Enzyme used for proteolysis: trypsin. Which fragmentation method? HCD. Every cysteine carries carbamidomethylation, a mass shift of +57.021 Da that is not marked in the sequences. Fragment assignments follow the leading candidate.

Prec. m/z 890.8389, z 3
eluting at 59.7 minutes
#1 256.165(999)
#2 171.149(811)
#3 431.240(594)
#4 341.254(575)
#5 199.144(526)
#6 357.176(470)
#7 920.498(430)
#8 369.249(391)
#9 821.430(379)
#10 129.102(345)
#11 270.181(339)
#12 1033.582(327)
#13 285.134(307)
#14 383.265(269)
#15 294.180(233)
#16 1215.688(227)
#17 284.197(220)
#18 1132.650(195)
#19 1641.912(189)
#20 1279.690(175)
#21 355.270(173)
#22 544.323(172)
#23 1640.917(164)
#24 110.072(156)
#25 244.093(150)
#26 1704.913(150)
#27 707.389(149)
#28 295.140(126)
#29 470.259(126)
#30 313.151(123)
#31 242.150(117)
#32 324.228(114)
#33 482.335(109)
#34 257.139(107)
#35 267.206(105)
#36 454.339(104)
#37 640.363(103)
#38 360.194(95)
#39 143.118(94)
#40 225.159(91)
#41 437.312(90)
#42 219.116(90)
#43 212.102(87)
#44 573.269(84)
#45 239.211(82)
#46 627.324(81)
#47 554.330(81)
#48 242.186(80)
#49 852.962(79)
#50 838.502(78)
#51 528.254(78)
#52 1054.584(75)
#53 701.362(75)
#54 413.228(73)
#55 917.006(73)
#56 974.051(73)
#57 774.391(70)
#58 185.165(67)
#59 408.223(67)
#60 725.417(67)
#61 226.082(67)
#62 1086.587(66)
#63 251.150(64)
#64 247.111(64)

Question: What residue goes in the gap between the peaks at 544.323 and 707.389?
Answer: The residue mass of tyrosine (Y) is 163.063, which matches the gap of 163.066.

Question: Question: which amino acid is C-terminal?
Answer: Lysine, symbol K.

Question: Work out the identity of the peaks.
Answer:
* 294.180 = y2 +FK
* 431.240 = y3 +H
* 544.323 = y4 +I
* 707.389 = y5 +Y
* 821.430 = y6 +N
* 920.498 = y7 +V
* 1033.582 = y8 +L
* 1132.650 = y9 +V
* 1279.690 = y10 +M[+15.9949]
* 1704.913 = y14
* 852.962 = y14++
* 917.006 = y15++ +K
* 199.144 = b2 +VV
* 256.165 = b3 +G
* 369.249 = b4 +L
* 482.335 = b5 +I
* 725.417 = b7 +QD
* 838.502 = b8 +L
* 129.102 = y1-H2O
* 413.228 = y3-H2O
* 1215.688 = y10-CH4SO
* 1640.917 = y14-CH4SO
* 1086.587 = y18-NH3++
* 974.051 = b18-NH3++
* 171.149 = a2
* 341.254 = a4
* 454.339 = a5
* 212.102 = int. PN
* 219.116 = int. M[+15.9949]V-CO
* 242.150 = int. IQ
* 242.186 = int. LK
* 244.093 = int. QD
* 247.111 = int. M[+15.9949]V
* 251.150 = int. IH
* 257.139 = int. HF-CO
* 270.181 = int. VGL
* 284.197 = int. GLI
* 285.134 = int. HF
* 295.140 = int. PNT-H2O
* 313.151 = int. PNT
* 357.176 = int. IQD
* 360.194 = int. IM[+15.9949]V
* 383.265 = int. VGLI
* 470.259 = int. LIQD
* 528.254 = int. NYIH
* 573.269 = int. PNTIM[+15.9949]
* 110.072 = imm H
* 1641.912 = y14-CH4SO 13C

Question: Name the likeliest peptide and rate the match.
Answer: VVGLIQDLKPNTIM[+15.9949]VLVNYIHFK
Estimated confidence: 0.99

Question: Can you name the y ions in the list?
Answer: y2, y3, y4, y5, y6, y7, y8, y9, y10, y14 and y15.

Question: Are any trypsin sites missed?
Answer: Count: 0.

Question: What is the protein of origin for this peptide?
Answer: Thyroxine-binding globulin (SERPINA7, P05543), residues 185 to 207.